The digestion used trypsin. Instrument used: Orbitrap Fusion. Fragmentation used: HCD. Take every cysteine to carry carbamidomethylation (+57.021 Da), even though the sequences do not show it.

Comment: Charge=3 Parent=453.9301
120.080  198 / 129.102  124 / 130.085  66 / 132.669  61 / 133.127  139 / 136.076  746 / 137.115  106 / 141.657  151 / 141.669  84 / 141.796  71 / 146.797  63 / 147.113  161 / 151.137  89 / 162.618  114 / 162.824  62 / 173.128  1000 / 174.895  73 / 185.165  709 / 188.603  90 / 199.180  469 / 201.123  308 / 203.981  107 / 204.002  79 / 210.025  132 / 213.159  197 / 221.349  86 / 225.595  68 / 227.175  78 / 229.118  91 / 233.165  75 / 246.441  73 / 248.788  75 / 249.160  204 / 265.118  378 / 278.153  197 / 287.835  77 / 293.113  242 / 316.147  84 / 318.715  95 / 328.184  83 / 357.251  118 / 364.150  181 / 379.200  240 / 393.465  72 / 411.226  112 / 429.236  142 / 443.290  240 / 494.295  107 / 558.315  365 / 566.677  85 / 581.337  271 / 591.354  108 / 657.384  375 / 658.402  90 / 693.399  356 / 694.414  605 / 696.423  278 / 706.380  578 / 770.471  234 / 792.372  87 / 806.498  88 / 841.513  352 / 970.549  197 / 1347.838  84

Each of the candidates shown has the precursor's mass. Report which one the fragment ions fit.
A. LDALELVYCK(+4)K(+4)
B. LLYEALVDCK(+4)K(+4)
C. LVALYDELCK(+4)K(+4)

Option B. How many b and y ions match? 3 for A, 8 for B and 3 for C.

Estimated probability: 0.99
Peaks accounted for: 133.127 = y(1)-H2O+, 136.076 = Imm-Y, 151.137 = y(1)+, 199.180 = a(2)+, 227.175 = b(2)+, 328.184 = LVD internal, 364.150 = YEA internal, 443.290 = y(3)+, 558.315 = y(4)+, 657.384 = y(5)+, 770.471 = y(6)+, 841.513 = y(7)+, 970.549 = y(8)+